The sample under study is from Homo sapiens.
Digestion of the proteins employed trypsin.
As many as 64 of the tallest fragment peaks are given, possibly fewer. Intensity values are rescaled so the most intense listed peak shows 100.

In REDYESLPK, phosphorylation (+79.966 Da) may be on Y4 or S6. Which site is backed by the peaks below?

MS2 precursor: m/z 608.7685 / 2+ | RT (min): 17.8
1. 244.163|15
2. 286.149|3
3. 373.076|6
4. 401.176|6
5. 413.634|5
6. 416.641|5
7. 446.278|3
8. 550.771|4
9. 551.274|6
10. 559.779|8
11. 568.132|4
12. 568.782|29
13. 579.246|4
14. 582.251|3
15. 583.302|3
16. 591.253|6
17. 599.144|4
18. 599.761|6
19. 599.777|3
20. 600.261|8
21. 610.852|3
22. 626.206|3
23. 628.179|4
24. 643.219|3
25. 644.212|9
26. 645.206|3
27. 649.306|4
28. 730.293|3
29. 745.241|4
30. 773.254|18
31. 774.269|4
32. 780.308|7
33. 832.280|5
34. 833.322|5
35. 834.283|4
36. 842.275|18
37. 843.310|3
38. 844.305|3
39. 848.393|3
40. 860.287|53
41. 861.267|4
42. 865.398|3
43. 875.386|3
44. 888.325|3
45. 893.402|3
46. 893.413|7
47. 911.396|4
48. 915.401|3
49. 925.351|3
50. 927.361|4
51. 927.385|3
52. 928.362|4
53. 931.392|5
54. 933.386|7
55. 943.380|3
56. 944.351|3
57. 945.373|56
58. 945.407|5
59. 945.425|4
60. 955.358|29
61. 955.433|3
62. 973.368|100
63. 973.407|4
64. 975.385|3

What is seen for b4 at 644.212 and b5 at 773.254 fits Y4 and does not fit S6. The modification is on Y4: REDY(+79.97)ESLPK.

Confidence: confident, 99%
Fragment assignments: 973.37 (b7), 945.37 (a7), 860.29 (b6), 955.36 (b7-H2O), 773.25 (b5), 842.28 (b6-H2O), 244.16 (y2), 644.21 (b4), 600.26 (prec-NH3(2+)), 559.78 (prec-H3PO4(2+)), 599.76 (prec-H2O(2+)), 401.18 (b3), 931.39 (y7), 286.15 (b2), 626.21 (b4-H2O)